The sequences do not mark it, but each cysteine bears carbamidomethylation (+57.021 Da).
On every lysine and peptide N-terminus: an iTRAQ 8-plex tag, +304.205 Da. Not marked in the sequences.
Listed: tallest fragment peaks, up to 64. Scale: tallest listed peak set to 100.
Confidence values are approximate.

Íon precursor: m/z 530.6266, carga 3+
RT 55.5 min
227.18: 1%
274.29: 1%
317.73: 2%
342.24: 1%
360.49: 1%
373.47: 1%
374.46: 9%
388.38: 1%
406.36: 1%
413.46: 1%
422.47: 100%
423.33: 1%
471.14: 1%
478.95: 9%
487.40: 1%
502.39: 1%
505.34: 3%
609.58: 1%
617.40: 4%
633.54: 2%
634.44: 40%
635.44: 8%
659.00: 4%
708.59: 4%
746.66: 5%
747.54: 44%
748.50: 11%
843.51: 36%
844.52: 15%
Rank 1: TVEIPEDEVVR (confident, 99%)
Modified residues: only the fixed ones; Calculated mass: 1588.8615 Da; Intensity explained: 85%; Cleavages seen: 7 of 10; Observed mass: 1588.858 Da
Assigned peaks:
227.18: 1% [unknown]
274.29: 1% [unknown]
317.73: 2% [b3^2]
342.24: 1% [unknown]
360.49: 1% [unknown]
373.47: 1% [unknown]
374.46: 9% [unknown]
388.38: 1% [unknown]
406.36: 1% [b1]
413.46: 1% [unknown]
422.47: 100% [y7^2]
423.33: 1% [unknown]
471.14: 1% [unknown]
478.95: 9% [y8^2]
487.40: 1% [unknown]
502.39: 1% [unknown]
505.34: 3% [b2]
609.58: 1% [unknown]
617.40: 4% [y5]
633.54: 2% [unknown]
634.44: 40% [b3]
635.44: 8% [b3 isotope]
659.00: 4% [b9^2]
708.59: 4% [b10^2]
746.66: 5% [unknown]
747.54: 44% [b4]
748.50: 11% [b4 isotope]
843.51: 36% [y7]
844.52: 15% [unknown]

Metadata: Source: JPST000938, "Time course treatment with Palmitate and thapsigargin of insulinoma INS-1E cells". Species sampled: Rattus rattus. enzyme=trypsin. Instrument = LTQ Orbitrap Velos; fragmentation = CID. Fragment masses are of low resolution, good to about 0.5 m/z.